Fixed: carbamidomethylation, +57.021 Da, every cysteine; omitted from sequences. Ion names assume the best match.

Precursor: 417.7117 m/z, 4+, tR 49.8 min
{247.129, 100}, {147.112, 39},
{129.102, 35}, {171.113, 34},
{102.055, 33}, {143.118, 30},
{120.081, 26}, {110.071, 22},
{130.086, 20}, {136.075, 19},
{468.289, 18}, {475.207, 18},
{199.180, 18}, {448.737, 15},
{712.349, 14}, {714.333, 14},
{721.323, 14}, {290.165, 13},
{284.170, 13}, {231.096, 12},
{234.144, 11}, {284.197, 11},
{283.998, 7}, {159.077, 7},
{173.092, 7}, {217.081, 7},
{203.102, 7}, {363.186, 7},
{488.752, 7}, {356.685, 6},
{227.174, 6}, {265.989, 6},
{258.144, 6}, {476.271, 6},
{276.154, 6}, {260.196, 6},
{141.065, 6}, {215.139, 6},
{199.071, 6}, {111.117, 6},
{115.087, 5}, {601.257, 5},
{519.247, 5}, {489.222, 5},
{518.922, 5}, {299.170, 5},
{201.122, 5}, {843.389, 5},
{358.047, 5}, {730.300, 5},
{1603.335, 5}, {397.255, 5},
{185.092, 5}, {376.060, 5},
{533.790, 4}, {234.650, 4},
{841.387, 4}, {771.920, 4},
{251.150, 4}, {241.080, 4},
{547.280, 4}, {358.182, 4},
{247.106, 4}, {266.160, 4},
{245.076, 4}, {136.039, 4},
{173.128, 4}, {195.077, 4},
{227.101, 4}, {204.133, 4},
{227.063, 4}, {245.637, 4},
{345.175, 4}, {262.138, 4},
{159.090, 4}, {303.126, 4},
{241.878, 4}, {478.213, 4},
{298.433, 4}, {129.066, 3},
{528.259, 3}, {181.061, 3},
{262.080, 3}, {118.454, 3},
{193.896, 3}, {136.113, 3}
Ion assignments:
m/z 147.112: y_1 +K
m/z 284.170: y_2 +H
m/z 397.255: y_3 +L
m/z 468.289: y_4 +A
m/z 234.650: y_4++
m/z 299.170: y_5++ +E
m/z 712.349: y_6 +N[Deamidated]
m/z 356.685: y_6++
m/z 721.323: y_12++
m/z 518.922: y_13+++ +L
m/z 227.174: b_2 +IL
m/z 129.102: y_1-H2O
m/z 130.086: y_1-NH3
m/z 266.160: y_2-H2O
m/z 290.165: y_5-H2O++
m/z 199.180: a_2
m/z 102.055: E immonium
m/z 110.071: H immonium
Suggested sequence: ILEREGEEN[Deamidated]EALHK, probability 99%
Chemical formula: C70H114N20O27; Error: +0.9 ppm; Matched intensity: 33%; Bonds covered: 8 of 13; Protein: Ubiquitin carboxyl-terminal hydrolase 48 (USP48, Q86UV5); Location: 697-710; Protein's organism: Homo sapiens; Neutral mass: 1666.818 Da; Order taken from the database: E3-E8

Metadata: The material is from Homo sapiens. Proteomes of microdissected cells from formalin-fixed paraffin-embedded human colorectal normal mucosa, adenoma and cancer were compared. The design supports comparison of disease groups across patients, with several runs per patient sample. Recorded for this sample: material: colorectal tissue, microdissected cells (FFPE); clinical group: adenoma. Protein digestion was performed with trypsin. Fragmented using HCD.